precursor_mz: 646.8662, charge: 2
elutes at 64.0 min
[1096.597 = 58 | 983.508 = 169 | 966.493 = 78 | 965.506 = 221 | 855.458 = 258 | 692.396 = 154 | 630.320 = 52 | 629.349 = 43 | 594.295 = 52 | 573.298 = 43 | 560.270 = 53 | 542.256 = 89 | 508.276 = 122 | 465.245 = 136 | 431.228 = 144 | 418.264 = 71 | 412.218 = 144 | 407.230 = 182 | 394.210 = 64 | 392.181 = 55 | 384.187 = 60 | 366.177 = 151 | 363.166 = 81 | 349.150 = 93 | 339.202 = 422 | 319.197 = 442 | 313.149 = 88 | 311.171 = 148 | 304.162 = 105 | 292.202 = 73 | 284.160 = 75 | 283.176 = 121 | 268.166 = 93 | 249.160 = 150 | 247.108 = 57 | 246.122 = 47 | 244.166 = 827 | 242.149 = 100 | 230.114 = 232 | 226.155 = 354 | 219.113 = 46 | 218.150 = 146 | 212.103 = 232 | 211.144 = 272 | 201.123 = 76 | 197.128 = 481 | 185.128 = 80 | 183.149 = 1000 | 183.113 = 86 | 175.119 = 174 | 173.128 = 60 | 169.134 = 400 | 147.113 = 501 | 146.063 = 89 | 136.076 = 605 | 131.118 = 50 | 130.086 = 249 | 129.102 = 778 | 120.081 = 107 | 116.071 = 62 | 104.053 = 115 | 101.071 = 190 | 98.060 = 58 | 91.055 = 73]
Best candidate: VPIQYALTYPK
Est. probability: 99%
Other candidates: n/a
Formula: C63H97N13O16; Calculated monoisotopic mass: 1291.7176 Da; Precursor mass error: +0.2 ppm; Protein: 1-deoxy-D-xylulose 5-phosphate reductoisomerase (dxr, A0A0B6AY93); Species: Priestia megaterium
Peak assignments: {"Q immonium": 101.071, "y1-H2O": 129.102, "y1-NH3": 130.086, "Y immonium": 136.076, "y1": 147.113, "a2": 169.134, "b2": 197.128, "y2-H2O": 226.155, "y2": 244.166, "b3-H2O": 292.202, "internal PIQ": 339.202, "internal QYA": 363.166, "y3": 407.230, "y4": 508.276, "internal PIQYA": 573.298, "y6": 692.396, "y7": 855.458, "y8-H2O": 965.506, "y8-NH3": 966.493, "y8": 983.508, "y9": 1096.597}

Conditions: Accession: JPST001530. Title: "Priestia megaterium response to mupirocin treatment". The specimen is from Priestia megaterium NBRC 15308 = ATCC 14581. The sample: strain: NBRC 15308 (ATCC 14581). Proteins were subjected to digestion with trypsin. Recorded on Q Exactive.